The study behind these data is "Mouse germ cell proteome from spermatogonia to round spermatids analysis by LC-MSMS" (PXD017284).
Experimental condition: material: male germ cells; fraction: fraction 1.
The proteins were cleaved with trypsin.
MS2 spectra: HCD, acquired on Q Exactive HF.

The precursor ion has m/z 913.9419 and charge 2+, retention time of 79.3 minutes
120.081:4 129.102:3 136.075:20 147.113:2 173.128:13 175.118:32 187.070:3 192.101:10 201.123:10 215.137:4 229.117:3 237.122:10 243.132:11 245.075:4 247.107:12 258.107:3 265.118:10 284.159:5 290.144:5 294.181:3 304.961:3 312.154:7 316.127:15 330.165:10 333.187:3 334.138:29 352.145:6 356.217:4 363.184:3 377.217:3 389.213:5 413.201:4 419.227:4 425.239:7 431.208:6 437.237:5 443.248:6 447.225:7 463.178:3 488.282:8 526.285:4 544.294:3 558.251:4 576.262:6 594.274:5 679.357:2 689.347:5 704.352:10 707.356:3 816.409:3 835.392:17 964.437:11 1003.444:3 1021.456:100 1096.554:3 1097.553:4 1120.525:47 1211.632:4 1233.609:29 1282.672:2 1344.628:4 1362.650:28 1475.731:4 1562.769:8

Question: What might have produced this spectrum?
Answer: YTSIELVGEMSEVVDR (99%)

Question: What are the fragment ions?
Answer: 136.075 immonium Y, 173.128 SI-CO internal, 175.118 y1, 187.070 GE internal, 201.123 SI internal, 215.137 IE-CO internal, 229.117 EV internal, 237.122 a2, 243.132 IE internal, 247.107 b2-H2O, 265.118 b2, 290.144 y2, 312.154 SIE-H2O internal, 330.165 SIE internal, 334.138 b3-H2O, 352.145 b3, 356.217 IEL internal, 389.213 y3, 443.248 SIEL internal, 447.225 b4-H2O, 488.282 y4, 576.262 b5-H2O, 594.274 b5, 689.347 b6-H2O, 704.352 y6, 707.356 b6, 835.392 y7, 964.437 y8, 1003.444 y9-H2O, 1021.456 y9, 1120.525 y10, 1233.609 y11, 1344.628 y12-H2O, 1362.650 y12, 1475.731 y13, 1562.769 y14

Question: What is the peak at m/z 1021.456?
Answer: m/z 1021.456: y9, the last 9 residues (GEMSEVVDR), charge 1+.

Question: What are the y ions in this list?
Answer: y1, y2, y3, y4, y6, y7, y8, y9, y10, y11, y12, y13 and y14.

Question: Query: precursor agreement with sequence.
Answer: m/z calculated: 913.9457. Resulting error: -4.1 ppm.

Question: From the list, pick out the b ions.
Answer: b2, b3, b5 and b6.